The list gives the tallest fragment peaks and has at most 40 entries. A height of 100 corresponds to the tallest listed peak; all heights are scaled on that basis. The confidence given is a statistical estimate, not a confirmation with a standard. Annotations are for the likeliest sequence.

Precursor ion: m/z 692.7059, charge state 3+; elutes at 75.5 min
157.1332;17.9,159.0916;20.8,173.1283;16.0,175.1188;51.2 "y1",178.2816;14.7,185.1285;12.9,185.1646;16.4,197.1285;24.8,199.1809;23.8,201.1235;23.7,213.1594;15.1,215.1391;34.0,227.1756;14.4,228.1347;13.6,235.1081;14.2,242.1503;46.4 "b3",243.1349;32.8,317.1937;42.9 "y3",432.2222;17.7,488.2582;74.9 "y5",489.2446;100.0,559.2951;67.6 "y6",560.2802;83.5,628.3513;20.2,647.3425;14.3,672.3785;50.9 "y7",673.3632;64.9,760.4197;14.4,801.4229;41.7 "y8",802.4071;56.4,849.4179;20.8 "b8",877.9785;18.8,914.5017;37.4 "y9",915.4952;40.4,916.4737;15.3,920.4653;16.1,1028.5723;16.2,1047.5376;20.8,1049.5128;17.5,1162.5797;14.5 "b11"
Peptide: AAVMEYLAAEILELAGNAAR - high
Molecular formula: C91H150N24O29S; Share of listed intensity explained: 36%; Bond coverage: 9 of 19

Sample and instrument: Coral skeleton with tissue was lysed in 5% SDS by brushing and tip sonication, then reduced (DTT), alkylated (CAA) and trypsin-digested on micro S-traps; label-free bottom-up LC-MS/MS on an Orbitrap Fusion Lumos. Conditions of this sample: organism: Pseudodiploria strigosa; material: coral nubbin (tissue with skeleton). The sample was digested using trypsin. Analysis was carried out on Orbitrap Fusion Lumos.